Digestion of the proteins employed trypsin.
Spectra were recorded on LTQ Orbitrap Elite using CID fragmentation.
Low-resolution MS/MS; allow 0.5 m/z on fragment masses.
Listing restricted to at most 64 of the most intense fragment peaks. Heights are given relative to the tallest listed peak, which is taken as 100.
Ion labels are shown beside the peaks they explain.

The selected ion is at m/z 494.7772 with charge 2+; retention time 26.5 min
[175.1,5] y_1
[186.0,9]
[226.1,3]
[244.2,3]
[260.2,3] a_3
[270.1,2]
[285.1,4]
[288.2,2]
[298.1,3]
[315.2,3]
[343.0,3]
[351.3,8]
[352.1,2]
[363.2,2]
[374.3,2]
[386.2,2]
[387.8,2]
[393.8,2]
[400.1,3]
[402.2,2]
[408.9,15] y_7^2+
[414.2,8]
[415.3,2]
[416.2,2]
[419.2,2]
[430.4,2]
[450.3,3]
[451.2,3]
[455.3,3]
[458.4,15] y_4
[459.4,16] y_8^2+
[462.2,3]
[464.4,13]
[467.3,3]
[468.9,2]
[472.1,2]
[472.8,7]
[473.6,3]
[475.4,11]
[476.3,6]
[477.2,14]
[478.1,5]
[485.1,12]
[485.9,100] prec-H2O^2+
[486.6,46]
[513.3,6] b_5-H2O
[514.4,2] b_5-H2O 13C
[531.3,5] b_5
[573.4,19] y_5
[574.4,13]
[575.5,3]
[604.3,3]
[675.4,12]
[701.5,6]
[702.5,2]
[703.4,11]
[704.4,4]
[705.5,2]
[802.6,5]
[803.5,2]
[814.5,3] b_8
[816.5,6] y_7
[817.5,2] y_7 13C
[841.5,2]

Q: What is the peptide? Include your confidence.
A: ATDKDGLLR
Chance of being right: 99%
Other candidates: none in contention

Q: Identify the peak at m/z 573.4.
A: The ion y_5 gives the peak at m/z 573.4; it corresponds to the last 5 residues (DGLLR), charge 1+.

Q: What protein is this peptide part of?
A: Uncharacterized protein (BAE27_00950, A0A1E7YQX4), residues 42 to 50.

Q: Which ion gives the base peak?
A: m/z 485.9 = prec-H2O^2+; the whole peptide after loss of water.

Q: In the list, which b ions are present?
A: b5 and b8.